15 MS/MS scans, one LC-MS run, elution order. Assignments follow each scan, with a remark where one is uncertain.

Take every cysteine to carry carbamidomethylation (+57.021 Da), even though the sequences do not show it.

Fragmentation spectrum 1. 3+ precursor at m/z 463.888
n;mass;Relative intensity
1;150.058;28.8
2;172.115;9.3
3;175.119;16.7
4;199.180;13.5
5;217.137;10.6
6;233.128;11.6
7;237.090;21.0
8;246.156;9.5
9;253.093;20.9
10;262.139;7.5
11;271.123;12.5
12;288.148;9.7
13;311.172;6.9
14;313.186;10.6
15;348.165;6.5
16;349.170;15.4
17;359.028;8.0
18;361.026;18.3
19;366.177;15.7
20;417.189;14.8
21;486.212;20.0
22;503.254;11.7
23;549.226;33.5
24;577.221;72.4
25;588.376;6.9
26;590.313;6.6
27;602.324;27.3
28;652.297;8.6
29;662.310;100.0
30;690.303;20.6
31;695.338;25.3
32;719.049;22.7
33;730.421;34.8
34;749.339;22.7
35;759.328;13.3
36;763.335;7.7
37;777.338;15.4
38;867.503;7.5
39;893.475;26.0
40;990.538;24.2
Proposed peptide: MIDHLQTAMSDK
Confidence: leaning
Ions assigned:
mz,ion
262.139,y2
349.170,y3
652.297,y6
763.335,y7-NH3
217.137,a2

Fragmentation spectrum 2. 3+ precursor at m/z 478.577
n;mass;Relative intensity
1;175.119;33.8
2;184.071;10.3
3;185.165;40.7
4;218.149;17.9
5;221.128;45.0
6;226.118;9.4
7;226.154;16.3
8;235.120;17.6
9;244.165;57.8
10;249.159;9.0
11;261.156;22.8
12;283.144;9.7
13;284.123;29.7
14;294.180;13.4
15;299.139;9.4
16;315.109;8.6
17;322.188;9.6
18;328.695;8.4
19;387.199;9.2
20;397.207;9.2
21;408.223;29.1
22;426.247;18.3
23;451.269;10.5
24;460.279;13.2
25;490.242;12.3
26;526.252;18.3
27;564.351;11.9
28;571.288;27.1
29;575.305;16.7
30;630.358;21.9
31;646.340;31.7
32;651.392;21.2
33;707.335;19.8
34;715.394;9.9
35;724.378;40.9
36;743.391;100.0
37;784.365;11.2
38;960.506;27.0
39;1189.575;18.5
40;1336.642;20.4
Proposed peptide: unassigned

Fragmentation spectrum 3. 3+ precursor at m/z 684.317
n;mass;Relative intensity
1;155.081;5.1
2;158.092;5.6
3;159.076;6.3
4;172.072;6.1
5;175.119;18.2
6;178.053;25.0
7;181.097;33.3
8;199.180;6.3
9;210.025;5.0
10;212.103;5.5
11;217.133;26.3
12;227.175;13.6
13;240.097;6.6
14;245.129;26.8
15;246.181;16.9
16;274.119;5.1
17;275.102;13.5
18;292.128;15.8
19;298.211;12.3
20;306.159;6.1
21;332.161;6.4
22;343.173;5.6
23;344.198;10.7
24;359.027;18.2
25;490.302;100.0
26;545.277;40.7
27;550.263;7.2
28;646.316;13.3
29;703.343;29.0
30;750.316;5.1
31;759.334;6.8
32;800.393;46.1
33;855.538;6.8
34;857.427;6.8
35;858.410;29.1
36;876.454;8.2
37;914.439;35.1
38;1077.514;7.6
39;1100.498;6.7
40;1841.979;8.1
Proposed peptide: GNFGTPFSGSGQGGPGTGGANAR
Confidence: fairly confident
Formula: C85H127N29O31
Stretches of unproven order: G1-N2, F3-S10, G11-Q12, G18-A22
Ions assigned:
mz,ion
175.119,y1
545.277,y6
646.316,y7
703.343,y8
800.393,y9
857.427,y10
914.439,y11
550.263,y13++
172.072,b2
158.092,y1-NH3
343.173,y3-NH3
212.103,GGP internal
274.119,FSG-H2O internal
292.128,FSG internal
332.161,PFS internal

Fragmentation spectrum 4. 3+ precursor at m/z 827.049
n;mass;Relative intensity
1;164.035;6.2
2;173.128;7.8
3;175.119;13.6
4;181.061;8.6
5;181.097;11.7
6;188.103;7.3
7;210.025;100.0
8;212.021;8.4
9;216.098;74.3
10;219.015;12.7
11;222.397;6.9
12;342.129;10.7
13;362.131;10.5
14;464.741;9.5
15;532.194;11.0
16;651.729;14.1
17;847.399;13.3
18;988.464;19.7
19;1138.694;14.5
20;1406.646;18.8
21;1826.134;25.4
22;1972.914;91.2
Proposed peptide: SQYQPPDEKTDLETSYSATYR
Confidence: fairly confident
Formula: C107H159N27O41
Stretches of unproven order: S1-Q2, Y3-Q4, P5-K9, T10-T14, S15-Y20
Ions assigned:
mz,ion
175.119,y1
847.399,y7
1406.646,y12
1972.914,y17
216.098,b2
362.131,b3-NH3
188.103,a2
342.129,PDE internal

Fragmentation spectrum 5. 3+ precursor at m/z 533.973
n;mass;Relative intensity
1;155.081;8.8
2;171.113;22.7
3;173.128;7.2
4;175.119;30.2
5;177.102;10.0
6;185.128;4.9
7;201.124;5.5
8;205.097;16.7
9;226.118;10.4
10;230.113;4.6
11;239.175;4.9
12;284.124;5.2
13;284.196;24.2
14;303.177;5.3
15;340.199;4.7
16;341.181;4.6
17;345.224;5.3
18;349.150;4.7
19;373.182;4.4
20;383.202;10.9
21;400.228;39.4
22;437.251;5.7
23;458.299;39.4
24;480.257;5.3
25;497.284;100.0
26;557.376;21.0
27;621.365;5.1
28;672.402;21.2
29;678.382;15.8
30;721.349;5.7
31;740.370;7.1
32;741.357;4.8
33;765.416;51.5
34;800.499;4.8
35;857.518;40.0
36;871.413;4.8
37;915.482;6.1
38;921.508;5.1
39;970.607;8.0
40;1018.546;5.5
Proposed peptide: VTQATEIGKDVIGLR
Confidence: confident
Formula: C69H122N20O23
Stretches of unproven order: V1-T2, Q3-E6, V11-I12, G13-L14
Ions assigned:
mz,ion
175.119,y1
345.224,y3
557.376,y5
672.402,y6
800.499,y7
857.518,y8
970.607,y9
201.124,b2
173.128,a2
284.196,IGL internal

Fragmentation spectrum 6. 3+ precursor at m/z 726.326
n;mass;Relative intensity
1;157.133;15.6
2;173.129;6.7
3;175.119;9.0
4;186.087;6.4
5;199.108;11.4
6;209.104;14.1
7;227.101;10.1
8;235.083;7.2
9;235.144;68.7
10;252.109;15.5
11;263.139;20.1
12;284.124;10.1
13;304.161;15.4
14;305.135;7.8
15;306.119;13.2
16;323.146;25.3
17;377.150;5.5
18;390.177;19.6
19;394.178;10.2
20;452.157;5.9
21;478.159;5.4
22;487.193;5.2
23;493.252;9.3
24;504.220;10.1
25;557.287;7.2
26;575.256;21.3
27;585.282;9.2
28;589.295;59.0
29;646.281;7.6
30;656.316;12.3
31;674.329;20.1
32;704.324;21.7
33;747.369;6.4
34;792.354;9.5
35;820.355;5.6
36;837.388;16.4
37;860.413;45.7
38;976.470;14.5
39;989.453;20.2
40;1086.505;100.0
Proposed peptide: YVSSGMDGSAGQSLYVANHAY
Confidence: fairly confident
Formula: C94H137N25O33S
Stretches of unproven order: Y1-V2, S3-L14, H19-Y21
Ions assigned:
mz,ion
390.177,y3
504.220,y4
575.256,y5
674.329,y6
837.388,y7
263.139,b2
487.193,y4-NH3
820.355,y7-NH3
235.144,a2
323.146,ANH internal

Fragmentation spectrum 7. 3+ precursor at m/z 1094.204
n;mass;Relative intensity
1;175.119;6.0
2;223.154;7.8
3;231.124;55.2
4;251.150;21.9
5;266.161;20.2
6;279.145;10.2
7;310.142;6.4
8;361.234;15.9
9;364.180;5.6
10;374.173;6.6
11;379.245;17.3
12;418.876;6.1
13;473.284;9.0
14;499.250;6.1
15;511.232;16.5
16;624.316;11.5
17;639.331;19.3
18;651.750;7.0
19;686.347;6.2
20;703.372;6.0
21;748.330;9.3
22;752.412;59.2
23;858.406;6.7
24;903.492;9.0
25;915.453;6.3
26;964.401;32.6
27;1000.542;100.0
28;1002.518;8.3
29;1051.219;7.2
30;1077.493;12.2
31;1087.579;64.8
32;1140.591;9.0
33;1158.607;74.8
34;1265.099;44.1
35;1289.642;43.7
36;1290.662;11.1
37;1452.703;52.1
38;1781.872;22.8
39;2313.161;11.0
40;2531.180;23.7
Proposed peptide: unidentified

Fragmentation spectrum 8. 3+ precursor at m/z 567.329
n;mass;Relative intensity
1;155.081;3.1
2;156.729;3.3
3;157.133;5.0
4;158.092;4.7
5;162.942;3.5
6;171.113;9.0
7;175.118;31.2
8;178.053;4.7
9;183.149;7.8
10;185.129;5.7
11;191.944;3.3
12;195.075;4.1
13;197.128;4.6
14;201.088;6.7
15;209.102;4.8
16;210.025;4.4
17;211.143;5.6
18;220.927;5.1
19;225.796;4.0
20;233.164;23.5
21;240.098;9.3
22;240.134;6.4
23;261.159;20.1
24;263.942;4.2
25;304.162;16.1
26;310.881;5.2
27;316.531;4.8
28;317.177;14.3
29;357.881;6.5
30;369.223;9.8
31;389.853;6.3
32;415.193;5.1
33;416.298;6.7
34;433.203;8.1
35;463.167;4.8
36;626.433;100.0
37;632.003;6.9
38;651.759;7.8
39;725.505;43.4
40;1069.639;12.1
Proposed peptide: AVFLAEQTDVPILKR
Confidence: fairly confident
Formula: C78H130N20O22
Stretches of unproven order: A1-V2, F3-E6, Q7-D9, P11-I12, L13-K14
Ions assigned:
mz,ion
175.118,y1
416.298,y3
626.433,y5
725.505,y6
1069.639,y9
171.113,b2
158.092,y1-NH3
157.133,LA-CO internal
183.149,PI-CO internal
185.129,LA internal
197.128,VP internal
201.088,AE internal
211.143,PI internal
233.164,FL-CO internal
261.159,FL internal

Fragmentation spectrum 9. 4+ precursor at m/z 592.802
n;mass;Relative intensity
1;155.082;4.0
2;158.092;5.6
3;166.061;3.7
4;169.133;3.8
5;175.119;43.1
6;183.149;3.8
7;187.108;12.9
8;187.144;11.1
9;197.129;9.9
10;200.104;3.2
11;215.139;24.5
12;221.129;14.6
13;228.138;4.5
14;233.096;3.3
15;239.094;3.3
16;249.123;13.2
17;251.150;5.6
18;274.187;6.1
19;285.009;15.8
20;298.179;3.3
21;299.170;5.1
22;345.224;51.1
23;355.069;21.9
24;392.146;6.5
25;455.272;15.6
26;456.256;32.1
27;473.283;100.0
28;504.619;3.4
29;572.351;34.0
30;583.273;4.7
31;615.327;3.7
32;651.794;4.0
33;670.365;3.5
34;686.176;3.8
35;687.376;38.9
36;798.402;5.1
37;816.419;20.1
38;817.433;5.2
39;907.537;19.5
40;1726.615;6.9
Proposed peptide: EIKDDKMVMTLTFEDVQAVR
Confidence: fairly confident
Formula: C102H170N26O34S2
Stretches of unproven order: E1-F13
Ions assigned:
mz,ion
175.119,y1
274.187,y2
345.224,y3
473.283,y4
572.351,y5
687.376,y6
816.419,y7
158.092,y1-NH3
455.272,y4-H2O
456.256,y4-NH3
798.402,y7-H2O
583.273,b5-H2O
215.139,a2
200.104,QA internal
221.129,TF-CO internal
233.096,MT internal
249.123,TF internal
299.170,VQA internal
392.146,FED internal

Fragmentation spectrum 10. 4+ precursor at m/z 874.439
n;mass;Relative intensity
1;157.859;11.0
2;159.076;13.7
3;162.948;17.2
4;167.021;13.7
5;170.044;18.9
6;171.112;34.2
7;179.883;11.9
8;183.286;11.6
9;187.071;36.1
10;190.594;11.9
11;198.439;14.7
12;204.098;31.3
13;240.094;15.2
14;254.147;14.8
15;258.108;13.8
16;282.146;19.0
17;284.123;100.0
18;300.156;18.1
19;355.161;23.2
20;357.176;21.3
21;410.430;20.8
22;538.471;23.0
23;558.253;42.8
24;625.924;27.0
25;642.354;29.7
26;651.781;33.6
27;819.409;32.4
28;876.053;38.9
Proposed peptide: AVEGLESVVASTGLVKPGEM[+15.9949]PKQEGAVEQPADAGQ
Confidence: tentative
Could also be: AVEGLESVVASTGLVKP[+15.9949]GEMPKQEGAVEQPADAGQ, doubtful
The fragments leave the site open.
Ions assigned (top candidate):
mz,ion
204.098,y2
558.253,y6
171.112,b2
300.156,b3
357.176,b4
187.071,y2-NH3
258.108,y3-NH3
282.146,b3-H2O
284.123,PGE internal
355.161,EQP internal

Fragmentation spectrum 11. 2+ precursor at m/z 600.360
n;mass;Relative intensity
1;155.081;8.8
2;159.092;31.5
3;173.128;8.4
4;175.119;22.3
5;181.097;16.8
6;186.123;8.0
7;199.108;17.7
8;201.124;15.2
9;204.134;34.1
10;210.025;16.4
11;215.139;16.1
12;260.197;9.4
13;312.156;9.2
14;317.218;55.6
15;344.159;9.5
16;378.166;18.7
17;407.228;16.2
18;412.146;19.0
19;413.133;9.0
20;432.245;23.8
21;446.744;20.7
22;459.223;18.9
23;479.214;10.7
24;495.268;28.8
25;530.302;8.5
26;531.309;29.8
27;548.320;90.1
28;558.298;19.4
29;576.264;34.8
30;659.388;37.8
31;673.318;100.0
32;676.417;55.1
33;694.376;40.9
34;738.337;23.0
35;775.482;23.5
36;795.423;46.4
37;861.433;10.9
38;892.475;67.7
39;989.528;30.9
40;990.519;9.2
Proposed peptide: [-17.0265]-QLSLVKPYLR
Confidence: fairly confident
Formula: C57H94N14O14
Stretches of unproven order: Q1-S3, P7-L9
Ions assigned:
mz,ion
175.119,y1
548.320,y4
676.417,y5
775.482,y6
312.156,b3
659.388,y5-NH3
407.228,b4-H2O

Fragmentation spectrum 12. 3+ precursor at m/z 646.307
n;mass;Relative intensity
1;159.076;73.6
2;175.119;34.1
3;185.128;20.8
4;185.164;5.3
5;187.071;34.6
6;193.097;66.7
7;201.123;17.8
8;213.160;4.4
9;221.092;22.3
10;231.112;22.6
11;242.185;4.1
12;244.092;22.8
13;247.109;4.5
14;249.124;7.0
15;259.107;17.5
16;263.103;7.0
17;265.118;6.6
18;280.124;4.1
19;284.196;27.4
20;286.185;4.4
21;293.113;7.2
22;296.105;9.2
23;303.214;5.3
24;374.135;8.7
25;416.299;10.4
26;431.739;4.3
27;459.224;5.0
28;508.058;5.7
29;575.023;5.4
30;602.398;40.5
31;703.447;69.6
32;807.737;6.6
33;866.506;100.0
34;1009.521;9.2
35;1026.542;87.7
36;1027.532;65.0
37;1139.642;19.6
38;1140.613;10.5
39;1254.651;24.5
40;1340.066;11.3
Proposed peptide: DAGYEFDICYTSVLKR
Confidence: confident
Formula: C86H129N21O28S
Stretches of unproven order: D1-A2, Y4-F6, D7-I8, S12-V13
Ions assigned:
mz,ion
175.119,y1
303.214,y2
416.299,y3
602.398,y5
703.447,y6
866.506,y7
1026.542,y8
1254.651,y10
187.071,b2
244.092,b3
286.185,y2-NH3
1009.521,y8-NH3
159.076,a2
185.164,VL-CO internal
193.097,GY-CO internal
213.160,VL internal
221.092,GY internal
242.185,LK internal
247.109,YT-H2O internal
263.103,FD internal
265.118,YT internal
293.113,YE internal

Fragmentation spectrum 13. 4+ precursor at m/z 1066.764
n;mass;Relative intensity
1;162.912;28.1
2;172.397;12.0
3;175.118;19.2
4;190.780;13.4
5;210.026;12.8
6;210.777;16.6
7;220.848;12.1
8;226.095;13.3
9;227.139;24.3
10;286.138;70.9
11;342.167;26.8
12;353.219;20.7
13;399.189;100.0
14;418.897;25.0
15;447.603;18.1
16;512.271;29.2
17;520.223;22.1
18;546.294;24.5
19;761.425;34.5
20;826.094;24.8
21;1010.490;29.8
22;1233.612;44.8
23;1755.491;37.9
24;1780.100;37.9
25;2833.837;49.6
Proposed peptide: no reliable match

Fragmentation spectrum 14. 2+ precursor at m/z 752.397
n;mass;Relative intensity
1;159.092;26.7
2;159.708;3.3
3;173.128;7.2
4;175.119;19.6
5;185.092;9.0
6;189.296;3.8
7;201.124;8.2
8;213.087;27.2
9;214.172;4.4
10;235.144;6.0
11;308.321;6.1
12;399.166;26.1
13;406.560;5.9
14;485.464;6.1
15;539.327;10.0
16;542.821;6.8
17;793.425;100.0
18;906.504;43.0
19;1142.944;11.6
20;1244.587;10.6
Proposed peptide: no peptide assigned

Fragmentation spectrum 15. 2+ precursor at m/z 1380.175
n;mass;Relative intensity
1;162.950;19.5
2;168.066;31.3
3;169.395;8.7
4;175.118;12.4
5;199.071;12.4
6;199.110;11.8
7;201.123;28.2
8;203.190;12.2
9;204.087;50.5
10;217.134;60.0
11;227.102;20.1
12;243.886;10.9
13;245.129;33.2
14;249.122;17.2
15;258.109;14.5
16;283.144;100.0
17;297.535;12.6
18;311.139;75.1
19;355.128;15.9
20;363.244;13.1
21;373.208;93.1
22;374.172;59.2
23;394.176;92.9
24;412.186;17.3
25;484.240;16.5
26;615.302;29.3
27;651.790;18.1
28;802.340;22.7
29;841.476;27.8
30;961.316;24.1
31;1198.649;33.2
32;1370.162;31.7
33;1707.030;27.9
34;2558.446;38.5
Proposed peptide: YFTFPFESATLEQDLELINQPEK
Confidence: fairly confident
Formula: C128H187N27O41
Stretches of unproven order: Y1-F2, F4-E16, L17-Q20, P21-K23
Ions assigned:
mz,ion
373.208,y3
841.476,y7
311.139,b2
412.186,b3
484.240,y4-NH3
394.176,b3-H2O
283.144,a2
199.110,PE-CO internal
217.134,FP-CO internal
227.102,PE internal
245.129,FP internal
249.122,FT internal
258.109,EQ internal
374.172,PFE internal

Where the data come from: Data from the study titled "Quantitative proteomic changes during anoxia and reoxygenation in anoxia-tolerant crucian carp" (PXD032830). Tissue lysis, acetone precipitation, reduction and alkylation, trypsin digestion, ZipTip C18 cleanup; nano-LC on a 50 cm PepMap C18 column with a Q Exactive, data-dependent top-10 HCD, label-free quantification. The sample: organism: Carassius carassius. Digestion protease: trypsin. Data were collected on Q Exactive.